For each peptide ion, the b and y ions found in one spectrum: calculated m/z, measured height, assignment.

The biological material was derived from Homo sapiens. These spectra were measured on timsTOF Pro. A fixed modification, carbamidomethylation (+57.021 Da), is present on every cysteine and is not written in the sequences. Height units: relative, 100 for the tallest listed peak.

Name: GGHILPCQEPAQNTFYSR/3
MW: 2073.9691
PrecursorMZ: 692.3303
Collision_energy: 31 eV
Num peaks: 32
252.109 31 b3
262.151 15 y2
365.193 31 b4
368.184 24 b7(2+)
425.214 36 y3
432.213 23 b8(2+)
458.220 29 y7(2+)
478.277 100 b5
496.735 34 b9(2+)
542.265 58 y9(2+)
545.261 16 b10(2+)
572.283 46 y4
575.330 26 b6
580.779 16 b11(2+)
606.786 11 y10(2+)
644.809 16 b12(2+)
673.330 38 y5
701.830 12 b13(2+)
735.361 22 b7
752.354 23 b14(2+)
787.373 80 y6
799.357 15 y13(2+)
863.419 44 b8
907.420 11 b16(2+)
915.432 33 y7
986.469 10 y8
992.462 61 b9
1083.522 74 y9
1160.552 7 b11
1212.564 8 y10
1288.610 13 b12
1340.623 12 y11

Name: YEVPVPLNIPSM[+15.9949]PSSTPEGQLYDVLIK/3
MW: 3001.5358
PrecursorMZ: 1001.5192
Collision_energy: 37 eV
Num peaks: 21
293.113 27 b2
392.182 42 b3
489.234 23 b4
588.303 70 b5
637.853 73 y11(2+)
688.377 56 y12(2+)
750.440 40 y6
798.440 38 b7
823.935 48 y15(2+)
912.483 21 b8
940.969 100 y17(2+)
989.496 79 y18(2+)
1025.567 12 b9
1046.038 50 y19(2+)
1048.604 33 y9
1208.127 41 y22(2+)
1209.651 29 b11
1274.699 39 y11
1306.188 31 y24(2+)
1375.747 42 y12
1462.779 19 y13

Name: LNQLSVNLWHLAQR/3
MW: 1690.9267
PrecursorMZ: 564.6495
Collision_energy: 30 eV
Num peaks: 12
312.682 59 y5(2+)
374.215 54 y3
487.299 60 y4
519.286 39 y8(2+)
603.325 100 b10(2+)
612.336 85 y10(2+)
624.358 35 y5
668.878 45 y11(2+)
732.907 44 y12(2+)
810.437 47 y6
1037.564 30 y8
1223.664 49 y10

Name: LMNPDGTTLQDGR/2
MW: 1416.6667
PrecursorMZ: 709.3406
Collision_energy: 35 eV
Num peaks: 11
245.132 72 b2
347.167 84 y3
359.175 67 b3
475.226 77 y4
571.254 89 b5
588.310 40 y5
689.358 84 y6
790.405 76 y7
847.427 74 y8
962.454 71 y9
1059.506 100 y10

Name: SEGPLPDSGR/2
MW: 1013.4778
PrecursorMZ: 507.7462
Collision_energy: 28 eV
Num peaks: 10
274.103 12 b3
319.172 27 y3
371.156 19 b4
434.199 12 y4
484.240 15 b5
531.252 100 y5
644.336 22 y6
741.389 29 y7
798.410 67 y8
927.453 8 y9

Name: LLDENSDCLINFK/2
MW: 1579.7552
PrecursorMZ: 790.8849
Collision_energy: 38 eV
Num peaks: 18
294.181 78 y2
342.202 66 b3
408.224 100 y3
471.245 81 b4
521.308 86 y4
585.288 45 b5
634.392 40 y5
672.320 47 b6
787.347 66 b7
794.423 59 y6
909.450 47 y7
996.482 45 y8
1060.462 63 b9
1110.525 60 y9
1239.567 14 y10
1354.594 51 y11
1434.657 44 b12
1467.678 57 y12

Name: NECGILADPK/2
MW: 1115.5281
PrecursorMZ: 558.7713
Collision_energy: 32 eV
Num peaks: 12
244.166 58 y2
359.193 12 y3
404.123 100 b3
430.230 49 y4
461.145 55 b4
543.314 76 y5
574.229 66 b5
713.419 47 y7
758.350 40 b7
873.450 95 y8
970.430 32 b9
1002.492 37 y9

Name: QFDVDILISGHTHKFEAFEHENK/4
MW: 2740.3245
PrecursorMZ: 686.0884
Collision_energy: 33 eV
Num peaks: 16
261.156 77 y2
605.257 72 b5
639.809 73 y10(2+)
708.339 60 y11(2+)
718.341 79 b6
803.368 78 y6
831.425 42 b7
855.903 52 y14(2+)
874.405 90 y7
899.419 84 y15(2+)
955.961 51 y16(2+)
1012.503 85 y17(2+)
1069.045 77 y18(2+)
1126.558 100 y19(2+)
1150.516 55 y9
1233.606 70 y21(2+)

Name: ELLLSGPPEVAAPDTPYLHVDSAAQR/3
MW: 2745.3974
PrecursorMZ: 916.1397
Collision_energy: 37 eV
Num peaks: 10
469.302 52 b4
556.334 50 b5
613.356 43 b6
785.386 72 y14(2+)
856.424 100 y16(2+)
905.958 38 y17(2+)
936.504 6 b9
1067.532 65 y20(2+)
1096.043 49 y21(2+)
1106.609 58 b11